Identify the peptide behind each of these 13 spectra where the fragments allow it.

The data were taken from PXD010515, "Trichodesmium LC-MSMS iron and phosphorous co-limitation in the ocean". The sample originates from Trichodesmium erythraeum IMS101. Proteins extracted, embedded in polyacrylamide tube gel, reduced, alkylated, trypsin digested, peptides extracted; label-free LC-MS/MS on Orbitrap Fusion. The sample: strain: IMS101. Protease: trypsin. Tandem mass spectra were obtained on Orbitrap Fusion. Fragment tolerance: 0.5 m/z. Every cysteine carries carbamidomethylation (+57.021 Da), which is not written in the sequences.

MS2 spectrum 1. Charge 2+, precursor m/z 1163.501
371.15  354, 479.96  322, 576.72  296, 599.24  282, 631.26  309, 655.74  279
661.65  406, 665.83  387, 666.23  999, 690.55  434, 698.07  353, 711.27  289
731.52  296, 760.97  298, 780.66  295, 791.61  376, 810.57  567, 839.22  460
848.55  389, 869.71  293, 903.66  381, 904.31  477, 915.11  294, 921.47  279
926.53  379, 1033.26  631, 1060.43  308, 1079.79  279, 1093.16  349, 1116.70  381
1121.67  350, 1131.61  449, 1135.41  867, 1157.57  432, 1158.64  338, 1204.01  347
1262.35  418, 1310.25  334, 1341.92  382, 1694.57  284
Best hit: unknown

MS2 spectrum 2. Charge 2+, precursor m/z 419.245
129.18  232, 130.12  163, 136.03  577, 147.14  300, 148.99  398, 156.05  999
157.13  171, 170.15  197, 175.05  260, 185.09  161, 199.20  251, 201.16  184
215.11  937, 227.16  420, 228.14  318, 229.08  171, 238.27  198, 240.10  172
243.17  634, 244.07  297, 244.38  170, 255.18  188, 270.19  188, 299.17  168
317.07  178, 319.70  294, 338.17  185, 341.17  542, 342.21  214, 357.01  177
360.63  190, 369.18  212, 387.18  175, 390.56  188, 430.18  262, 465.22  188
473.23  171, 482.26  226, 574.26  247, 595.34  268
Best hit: unassigned

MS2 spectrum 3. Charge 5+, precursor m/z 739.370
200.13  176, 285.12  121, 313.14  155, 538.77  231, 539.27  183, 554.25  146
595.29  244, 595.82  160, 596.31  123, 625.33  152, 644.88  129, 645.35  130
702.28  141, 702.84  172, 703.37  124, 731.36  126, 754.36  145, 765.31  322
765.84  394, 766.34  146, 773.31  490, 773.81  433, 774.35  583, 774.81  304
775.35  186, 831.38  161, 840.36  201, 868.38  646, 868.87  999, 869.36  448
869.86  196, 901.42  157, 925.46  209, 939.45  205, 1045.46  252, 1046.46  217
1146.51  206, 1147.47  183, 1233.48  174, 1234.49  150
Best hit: not identified

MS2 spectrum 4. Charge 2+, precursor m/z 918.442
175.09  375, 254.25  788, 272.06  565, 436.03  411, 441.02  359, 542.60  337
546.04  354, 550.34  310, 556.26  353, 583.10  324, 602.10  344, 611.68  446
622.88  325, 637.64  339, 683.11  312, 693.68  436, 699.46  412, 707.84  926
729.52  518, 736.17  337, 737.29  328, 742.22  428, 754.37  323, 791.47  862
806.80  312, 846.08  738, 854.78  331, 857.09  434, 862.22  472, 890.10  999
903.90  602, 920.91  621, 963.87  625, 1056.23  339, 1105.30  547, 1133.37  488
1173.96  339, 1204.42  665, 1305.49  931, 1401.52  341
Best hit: TGTTIGTPEYTAPEQNR (tentative, 50%)
Labelled peaks: 175.09 = y1, 546.04 = y4, 1204.42 = y10, 1305.49 = y11, 1401.52 = b14-H2O

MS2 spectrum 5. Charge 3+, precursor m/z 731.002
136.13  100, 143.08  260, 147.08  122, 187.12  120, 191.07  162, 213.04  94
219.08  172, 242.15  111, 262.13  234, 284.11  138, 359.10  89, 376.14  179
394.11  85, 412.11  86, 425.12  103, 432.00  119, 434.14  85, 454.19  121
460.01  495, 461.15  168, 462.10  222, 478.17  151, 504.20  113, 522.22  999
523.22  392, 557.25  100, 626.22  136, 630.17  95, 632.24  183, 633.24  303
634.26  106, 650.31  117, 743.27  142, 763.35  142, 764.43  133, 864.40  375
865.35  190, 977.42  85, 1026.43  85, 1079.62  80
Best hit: unknown

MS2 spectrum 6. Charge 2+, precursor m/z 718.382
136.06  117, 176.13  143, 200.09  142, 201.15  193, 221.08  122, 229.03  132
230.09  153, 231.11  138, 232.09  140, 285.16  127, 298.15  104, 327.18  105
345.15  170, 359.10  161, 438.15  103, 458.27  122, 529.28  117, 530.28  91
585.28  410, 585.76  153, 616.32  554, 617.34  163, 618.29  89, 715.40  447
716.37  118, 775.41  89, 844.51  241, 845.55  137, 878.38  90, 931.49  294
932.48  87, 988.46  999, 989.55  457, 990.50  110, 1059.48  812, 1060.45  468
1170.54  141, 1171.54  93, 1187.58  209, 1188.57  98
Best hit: not identified

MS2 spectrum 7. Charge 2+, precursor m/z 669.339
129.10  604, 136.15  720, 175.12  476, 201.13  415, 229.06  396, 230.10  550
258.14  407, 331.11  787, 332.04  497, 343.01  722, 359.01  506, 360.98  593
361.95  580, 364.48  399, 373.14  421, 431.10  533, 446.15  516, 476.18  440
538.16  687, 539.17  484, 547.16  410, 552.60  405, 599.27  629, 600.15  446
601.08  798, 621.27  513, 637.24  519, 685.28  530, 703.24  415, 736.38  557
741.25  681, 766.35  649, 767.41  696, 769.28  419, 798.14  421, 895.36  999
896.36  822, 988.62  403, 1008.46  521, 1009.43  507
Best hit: LTGGSDADSFVLR (fairly confident, 85%)
Calculated monoisotopic mass: 1336.6623 Da | Protein's organism: Trichodesmium erythraeum | Residues whose order the peaks leave open: L1-G4, S5-A7, S9-L12
Labelled peaks: 175.12 = y1, 621.27 = y5, 736.38 = y6, 1009.43 = y9

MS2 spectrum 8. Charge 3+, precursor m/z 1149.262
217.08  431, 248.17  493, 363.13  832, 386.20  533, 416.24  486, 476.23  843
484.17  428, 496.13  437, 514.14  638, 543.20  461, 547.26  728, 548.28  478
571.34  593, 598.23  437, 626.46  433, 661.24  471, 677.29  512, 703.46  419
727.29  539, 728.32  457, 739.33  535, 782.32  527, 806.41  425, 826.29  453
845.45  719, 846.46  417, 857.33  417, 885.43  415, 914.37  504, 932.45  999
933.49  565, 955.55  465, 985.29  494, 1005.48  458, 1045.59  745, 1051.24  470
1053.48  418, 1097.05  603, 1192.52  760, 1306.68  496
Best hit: TDKAPEPVGPYNQAIAATGQMLFISGQIAIDTK (fairly confident, 90%)
Calculated monoisotopic mass: 3444.7599 Da | Protein's organism: Trichodesmium erythraeum | Residues whose order the peaks leave open: T1-D2, K3-A4, P5-P7, V8-Q20, M21-L22, G26-I28, T32-K33
Labelled peaks: 248.17 = y2, 363.13 = y3, 476.23 = y4, 547.26 = y5, 845.45 = y8, 932.45 = y9, 1045.59 = y10, 1192.52 = y11, 217.08 = b2, 416.24 = b4, 739.33 = b7, 1005.48 = b20++, 846.46 = y8 isotope, 933.49 = y9 isotope

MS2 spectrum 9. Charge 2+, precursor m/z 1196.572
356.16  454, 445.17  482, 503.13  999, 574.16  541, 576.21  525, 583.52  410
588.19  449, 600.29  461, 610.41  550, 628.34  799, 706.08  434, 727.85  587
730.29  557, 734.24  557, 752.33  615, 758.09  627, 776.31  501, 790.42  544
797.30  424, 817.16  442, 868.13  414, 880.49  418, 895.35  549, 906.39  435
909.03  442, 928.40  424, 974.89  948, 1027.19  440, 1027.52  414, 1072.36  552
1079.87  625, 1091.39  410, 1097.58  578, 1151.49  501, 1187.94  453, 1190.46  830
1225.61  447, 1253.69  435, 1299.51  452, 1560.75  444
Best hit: unassigned

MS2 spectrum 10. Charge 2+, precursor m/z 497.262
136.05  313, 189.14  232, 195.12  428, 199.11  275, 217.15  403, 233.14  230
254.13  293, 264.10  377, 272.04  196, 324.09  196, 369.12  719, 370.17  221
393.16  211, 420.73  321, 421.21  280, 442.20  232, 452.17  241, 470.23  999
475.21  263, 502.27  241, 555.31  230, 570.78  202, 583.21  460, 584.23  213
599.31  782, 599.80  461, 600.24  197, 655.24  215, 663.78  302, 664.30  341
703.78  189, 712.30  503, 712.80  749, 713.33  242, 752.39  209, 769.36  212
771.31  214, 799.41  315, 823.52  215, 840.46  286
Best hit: no reliable match

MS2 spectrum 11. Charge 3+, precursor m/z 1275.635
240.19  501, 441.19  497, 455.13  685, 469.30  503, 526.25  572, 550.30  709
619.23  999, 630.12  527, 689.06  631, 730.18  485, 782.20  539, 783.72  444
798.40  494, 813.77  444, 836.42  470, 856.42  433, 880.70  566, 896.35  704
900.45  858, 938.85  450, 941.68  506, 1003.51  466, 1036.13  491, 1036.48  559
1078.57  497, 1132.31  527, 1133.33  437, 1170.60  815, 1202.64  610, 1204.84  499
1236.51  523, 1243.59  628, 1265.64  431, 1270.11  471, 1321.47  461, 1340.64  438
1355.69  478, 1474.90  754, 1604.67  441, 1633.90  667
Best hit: unidentified

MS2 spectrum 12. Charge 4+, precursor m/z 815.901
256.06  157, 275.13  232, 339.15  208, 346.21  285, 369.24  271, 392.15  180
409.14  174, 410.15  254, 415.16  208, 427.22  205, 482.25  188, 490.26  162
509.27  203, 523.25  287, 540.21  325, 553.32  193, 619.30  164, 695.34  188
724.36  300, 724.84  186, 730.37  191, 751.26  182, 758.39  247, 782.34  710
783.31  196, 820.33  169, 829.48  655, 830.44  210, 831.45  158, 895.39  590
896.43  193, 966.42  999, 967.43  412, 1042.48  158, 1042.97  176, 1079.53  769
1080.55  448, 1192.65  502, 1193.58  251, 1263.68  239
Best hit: none found

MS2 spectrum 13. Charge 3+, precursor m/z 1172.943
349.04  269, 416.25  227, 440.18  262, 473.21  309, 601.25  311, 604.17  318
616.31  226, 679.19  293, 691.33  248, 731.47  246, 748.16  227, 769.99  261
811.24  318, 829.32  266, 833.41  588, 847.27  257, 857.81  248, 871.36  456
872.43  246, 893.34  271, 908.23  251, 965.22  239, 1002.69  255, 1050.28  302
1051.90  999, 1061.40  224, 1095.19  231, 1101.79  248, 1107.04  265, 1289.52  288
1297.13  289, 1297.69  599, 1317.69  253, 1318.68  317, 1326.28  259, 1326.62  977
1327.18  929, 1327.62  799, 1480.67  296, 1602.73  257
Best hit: no reliable match